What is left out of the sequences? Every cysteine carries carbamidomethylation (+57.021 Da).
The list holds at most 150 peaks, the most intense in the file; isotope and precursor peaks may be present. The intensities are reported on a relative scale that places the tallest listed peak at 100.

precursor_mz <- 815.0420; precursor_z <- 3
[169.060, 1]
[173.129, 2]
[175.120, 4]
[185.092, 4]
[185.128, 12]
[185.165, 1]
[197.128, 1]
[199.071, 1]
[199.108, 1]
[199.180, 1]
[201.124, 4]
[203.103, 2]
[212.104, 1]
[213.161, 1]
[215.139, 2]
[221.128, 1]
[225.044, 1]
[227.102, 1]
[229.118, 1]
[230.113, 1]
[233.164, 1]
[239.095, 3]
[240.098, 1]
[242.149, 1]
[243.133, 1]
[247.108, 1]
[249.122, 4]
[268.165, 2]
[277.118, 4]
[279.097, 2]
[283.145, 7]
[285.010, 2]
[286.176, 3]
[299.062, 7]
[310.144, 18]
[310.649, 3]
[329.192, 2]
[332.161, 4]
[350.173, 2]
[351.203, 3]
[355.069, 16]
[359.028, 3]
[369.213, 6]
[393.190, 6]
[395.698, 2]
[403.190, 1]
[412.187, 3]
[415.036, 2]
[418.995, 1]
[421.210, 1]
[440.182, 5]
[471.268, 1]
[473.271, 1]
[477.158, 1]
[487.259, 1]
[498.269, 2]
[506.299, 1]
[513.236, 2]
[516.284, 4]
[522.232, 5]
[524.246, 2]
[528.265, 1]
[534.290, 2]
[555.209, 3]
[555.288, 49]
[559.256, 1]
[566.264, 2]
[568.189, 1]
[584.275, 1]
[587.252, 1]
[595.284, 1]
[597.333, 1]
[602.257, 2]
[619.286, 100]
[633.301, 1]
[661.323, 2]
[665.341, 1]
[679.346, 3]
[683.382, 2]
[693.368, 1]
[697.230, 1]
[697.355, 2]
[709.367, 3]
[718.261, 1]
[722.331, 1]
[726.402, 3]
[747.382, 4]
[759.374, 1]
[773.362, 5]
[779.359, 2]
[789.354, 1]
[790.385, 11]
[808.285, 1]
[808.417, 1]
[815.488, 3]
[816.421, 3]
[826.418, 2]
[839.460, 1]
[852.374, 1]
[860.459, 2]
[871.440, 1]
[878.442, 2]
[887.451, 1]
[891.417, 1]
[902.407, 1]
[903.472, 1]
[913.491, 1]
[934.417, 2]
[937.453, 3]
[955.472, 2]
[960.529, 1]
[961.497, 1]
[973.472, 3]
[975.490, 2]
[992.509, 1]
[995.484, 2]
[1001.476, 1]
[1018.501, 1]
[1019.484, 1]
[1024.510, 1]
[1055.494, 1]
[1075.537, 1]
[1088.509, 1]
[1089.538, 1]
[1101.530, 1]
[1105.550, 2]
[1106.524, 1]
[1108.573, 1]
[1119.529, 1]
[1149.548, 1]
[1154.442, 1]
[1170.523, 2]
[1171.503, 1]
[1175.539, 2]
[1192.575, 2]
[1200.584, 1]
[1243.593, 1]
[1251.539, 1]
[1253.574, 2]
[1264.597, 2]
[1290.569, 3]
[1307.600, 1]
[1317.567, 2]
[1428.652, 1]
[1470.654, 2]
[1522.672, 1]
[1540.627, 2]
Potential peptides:
* AITTFYFEYDSSDLK[Carbamyl]PEAM[Oxidation]R (good)
Mods: carbamylation on K15 and oxidation on M19 | Formula: C109H159N25O37S | Error: -0.3 ppm | Bond coverage: 15 of 19 | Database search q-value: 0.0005 | Source protein: Peptidoglycan-associated lipoprotein (pal, Q9I4Z4) | Location: 63-82 | Species: Pseudomonas aeruginosa | Neutral mass: 2442.104 Da | Order not fixed by the main ion series: A1-I2, T4-F5, F7-E8, A18-M19
Annotated peaks: 175.120: y1, 185.092: int(TT-H2O), 185.128: b2, 197.128: int(IT-H2O), 199.108: int(PE-CO), 201.124: int(DL-CO), 203.103: int(TT), 215.139: int(IT), 221.128: int(TF-CO), 227.102: int(PE), 229.118: int(DL), 249.122: int(TF), 268.165: b3-H2O, 277.118: int(FE), 279.097: int(YD), 286.176: b3, 310.144: y5^2+, 329.192: y3-CH4SO, 332.161: int(TTF-H2O), 350.173: int(TTF), 369.213: b4-H2O, 393.190: y3, 395.698: y6^2+, 412.187: int(TFY), 440.182: int(YFE), 506.299: a5, 513.236: int(TTFY), 516.284: b5-H2O, 522.232: y4, 534.290: b5, 555.209: int(FEYD), 555.288: y5-CH4SO, 559.256: int(TFYF), 587.252: int(FYFE), 602.257: y5-NH3, 619.286: y5, 679.346: b6-H2O, 697.355: b6, 773.362: y6-NH3, 790.385: y6, 826.418: b7-H2O, 903.472: y7, 955.472: b8-H2O, 973.472: b8, 1001.476: y8-NH3, 1018.501: y8, 1088.509: y9-NH3, 1105.550: y9, 1175.539: y10-NH3, 1192.575: y10, 1243.593: y11-CH4SO, 1251.539: b10, 1290.569: y11-NH3, 1307.600: y11, 1470.654: y12, 1540.627: b13

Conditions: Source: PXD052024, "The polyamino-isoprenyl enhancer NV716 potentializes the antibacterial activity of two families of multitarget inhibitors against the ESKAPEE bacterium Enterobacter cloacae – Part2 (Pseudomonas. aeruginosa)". The specimen is from Pseudomonas aeruginosa BWHPSA046. The sample: strain: PAO1; material: total cell lysate; extract: streptavidin enrichment of desthiobiotin-clicked proteins. The protein sample was treated with trypsin for digestion. The instrument in this experiment was Q Exactive Plus. Charge deconvolution was applied to those fragments whose charge was readable.